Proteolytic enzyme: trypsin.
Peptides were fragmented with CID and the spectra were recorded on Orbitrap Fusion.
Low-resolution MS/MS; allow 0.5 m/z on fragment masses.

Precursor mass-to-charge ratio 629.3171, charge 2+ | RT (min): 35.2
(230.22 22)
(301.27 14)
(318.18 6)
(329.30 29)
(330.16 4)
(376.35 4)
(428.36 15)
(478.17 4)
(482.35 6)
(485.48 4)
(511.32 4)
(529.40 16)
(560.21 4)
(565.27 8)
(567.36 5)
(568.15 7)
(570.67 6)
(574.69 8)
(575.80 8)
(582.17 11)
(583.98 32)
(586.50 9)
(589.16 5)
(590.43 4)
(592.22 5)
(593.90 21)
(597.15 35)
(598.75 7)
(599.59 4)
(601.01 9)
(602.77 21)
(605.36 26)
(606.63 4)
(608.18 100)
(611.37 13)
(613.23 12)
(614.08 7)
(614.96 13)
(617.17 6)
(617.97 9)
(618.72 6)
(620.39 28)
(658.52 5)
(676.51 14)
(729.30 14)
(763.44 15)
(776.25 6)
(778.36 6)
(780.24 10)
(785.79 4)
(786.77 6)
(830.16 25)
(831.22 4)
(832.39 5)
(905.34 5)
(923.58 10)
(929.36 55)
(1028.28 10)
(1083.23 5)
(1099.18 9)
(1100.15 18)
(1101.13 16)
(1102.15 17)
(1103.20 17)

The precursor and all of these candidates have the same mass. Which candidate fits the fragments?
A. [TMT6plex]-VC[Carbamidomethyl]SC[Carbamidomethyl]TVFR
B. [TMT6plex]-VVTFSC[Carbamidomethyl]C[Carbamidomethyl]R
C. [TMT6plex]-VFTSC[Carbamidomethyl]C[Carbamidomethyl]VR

B ([TMT6plex]-VVTFSC[Carbamidomethyl]C[Carbamidomethyl]R). The b and y ions that match come to 3 for A, 11 for B and 4 for C.

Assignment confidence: 99%
What each peak is:
301.27: a1+
318.18: y2-NH3+
329.30: b1+
428.36: b2+
478.17: y3-NH3+
511.32: b3-H2O+
529.40: b3+
565.27: y4-NH3+
582.17: y4+
620.39: p-H2O++
658.52: b4-H2O+
676.51: b4+
729.30: y5+
763.44: b5+
923.58: b6+
929.36: y7+